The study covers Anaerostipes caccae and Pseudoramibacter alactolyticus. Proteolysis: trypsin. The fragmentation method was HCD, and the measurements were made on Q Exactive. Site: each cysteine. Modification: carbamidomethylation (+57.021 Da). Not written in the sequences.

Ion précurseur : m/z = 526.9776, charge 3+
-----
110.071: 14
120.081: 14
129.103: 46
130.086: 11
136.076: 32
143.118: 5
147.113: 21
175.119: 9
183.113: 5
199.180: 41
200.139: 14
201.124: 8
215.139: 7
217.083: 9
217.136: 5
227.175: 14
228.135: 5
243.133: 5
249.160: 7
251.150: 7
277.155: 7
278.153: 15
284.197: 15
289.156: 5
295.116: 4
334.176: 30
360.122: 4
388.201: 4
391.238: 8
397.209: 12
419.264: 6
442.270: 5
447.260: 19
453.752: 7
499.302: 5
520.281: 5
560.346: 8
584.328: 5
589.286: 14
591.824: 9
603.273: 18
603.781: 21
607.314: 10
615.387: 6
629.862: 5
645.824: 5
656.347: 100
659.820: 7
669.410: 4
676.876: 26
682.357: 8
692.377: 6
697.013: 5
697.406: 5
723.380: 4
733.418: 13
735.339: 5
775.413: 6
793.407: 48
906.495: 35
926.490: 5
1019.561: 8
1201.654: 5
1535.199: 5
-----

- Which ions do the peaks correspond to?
  175.119 y1 +R, 656.347 y6, 793.407 y7 +H, 397.209 y7++, 906.495 y8 +L, 453.752 y8++, 591.824 y10++ +YI, 676.876 y12++ +GL, 733.418 y13++ +L, 227.175 b2 +IL, 284.197 b3 +G, 560.346 b5 +LY, 199.180 a2, 249.160 int LY-CO, 251.150 int LH, 277.155 int LY, 334.176 int GLY, 447.260 int LGLY, 110.071 immonium H, 136.076 immonium Y

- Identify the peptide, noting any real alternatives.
  #1 ILGLYILHPNNVGR 0.99

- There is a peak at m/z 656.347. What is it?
  The peak at m/z 656.347 belongs to y6, i.e. the last 6 residues (PNNVGR), charge 1+.

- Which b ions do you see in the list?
  b2, b3 and b5.

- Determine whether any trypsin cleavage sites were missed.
  No.

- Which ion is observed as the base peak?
  The identity of the m/z 656.347 peak is y6: the last 6 residues (PNNVGR), charge 1+.